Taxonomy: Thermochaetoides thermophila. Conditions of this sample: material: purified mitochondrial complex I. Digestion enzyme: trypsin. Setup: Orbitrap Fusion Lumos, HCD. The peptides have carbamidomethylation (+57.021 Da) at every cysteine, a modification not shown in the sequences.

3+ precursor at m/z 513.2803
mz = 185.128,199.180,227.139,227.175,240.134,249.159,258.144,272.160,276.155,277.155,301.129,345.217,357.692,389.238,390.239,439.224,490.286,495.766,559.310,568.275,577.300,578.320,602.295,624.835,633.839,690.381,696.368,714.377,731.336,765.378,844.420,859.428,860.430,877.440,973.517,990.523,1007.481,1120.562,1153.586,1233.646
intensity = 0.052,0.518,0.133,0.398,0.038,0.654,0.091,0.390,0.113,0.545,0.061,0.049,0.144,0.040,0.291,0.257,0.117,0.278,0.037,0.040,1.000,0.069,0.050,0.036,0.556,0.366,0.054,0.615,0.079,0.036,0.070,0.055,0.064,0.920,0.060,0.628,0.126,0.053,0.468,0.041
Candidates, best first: {"SALLYLYHSTLEK": "confident"}
Formula: C72H112N16O21 | Monoisotopic mass: 1536.8188 Da | Cleavages seen: 10 of 12 | Taxon: Chaetomium thermophilum | Neutral mass: 1536.819 Da | Order not fixed by the main ion series: S1-A2, H8-S9
Fragment ions: 276.155 -> y2+; 389.238 -> y3+; 490.286 -> y4+; 714.377 -> y6+; 357.692 -> y6++; 877.440 -> y7+; 439.224 -> y7++; 990.523 -> y8+; 495.766 -> y8++; 1153.586 -> y9+; 577.300 -> y9++; 633.839 -> y10++; 690.381 -> y11++; 272.160 -> b3+; 696.368 -> b12++; 258.144 -> y2-H2O+; 559.310 -> y5-H2O+; 859.428 -> y7-H2O+; 624.835 -> y10-H2O++; 185.128 -> AL internal; 199.180 -> LL-CO internal; 227.175 -> LL internal; 249.159 -> LY-CO internal; 277.155 -> LY internal; 301.129 -> YH internal; 390.239 -> LLY internal